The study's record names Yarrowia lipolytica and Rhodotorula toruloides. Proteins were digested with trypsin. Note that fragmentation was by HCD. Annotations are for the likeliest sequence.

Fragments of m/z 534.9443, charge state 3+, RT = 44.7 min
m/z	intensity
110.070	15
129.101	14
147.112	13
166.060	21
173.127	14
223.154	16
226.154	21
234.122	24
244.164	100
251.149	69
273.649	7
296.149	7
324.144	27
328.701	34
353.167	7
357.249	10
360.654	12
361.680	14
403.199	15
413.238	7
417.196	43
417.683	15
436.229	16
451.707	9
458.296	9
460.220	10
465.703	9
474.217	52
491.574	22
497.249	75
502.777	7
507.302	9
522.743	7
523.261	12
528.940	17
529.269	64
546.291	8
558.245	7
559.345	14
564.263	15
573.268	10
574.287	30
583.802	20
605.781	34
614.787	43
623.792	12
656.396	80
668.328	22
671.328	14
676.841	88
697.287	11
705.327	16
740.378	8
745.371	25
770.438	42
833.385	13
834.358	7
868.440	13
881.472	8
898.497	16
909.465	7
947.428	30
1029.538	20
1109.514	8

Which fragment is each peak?
Imm-H at 110.070 | y1-H2O at 129.101 | y1 at 147.112 | a2 at 223.154 | y2-H2O at 226.154 | y2 at 244.164 | b2 at 251.149 | int(HW-CO) at 296.149 | int(HW) at 324.144 | y6^2+ at 328.701 | b5^2+ at 353.167 | y3 at 357.249 | int(PTTL) at 413.238 | b6^2+ at 417.196 | y4 at 458.296 | b7-NH3^2+ at 465.703 | b7^2+ at 474.217 | y12^3+ at 497.249 | b8^2+ at 522.743 | precursor-H2O^3+ at 528.940 | precursor-NH3^3+ at 529.269 | a4 at 546.291 | y5 at 559.345 | b9-H2O^2+ at 564.263 | b9^2+ at 573.268 | b4 at 574.287 | y10^2+ at 583.802 | b10-H2O^2+ at 614.787 | b10^2+ at 623.792 | y6 at 656.396 | y11-NH3^2+ at 668.328 | b11-H2O^2+ at 671.328 | y11^2+ at 676.841 | b5 at 705.327 | y12^2+ at 745.371 | y7 at 770.438 | b6 at 833.385 | y8-NH3 at 881.472 | y8 at 898.497 | b7 at 947.428 | y9 at 1029.538

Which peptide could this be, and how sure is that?
LHWHMQNPTTLPK, probability 99%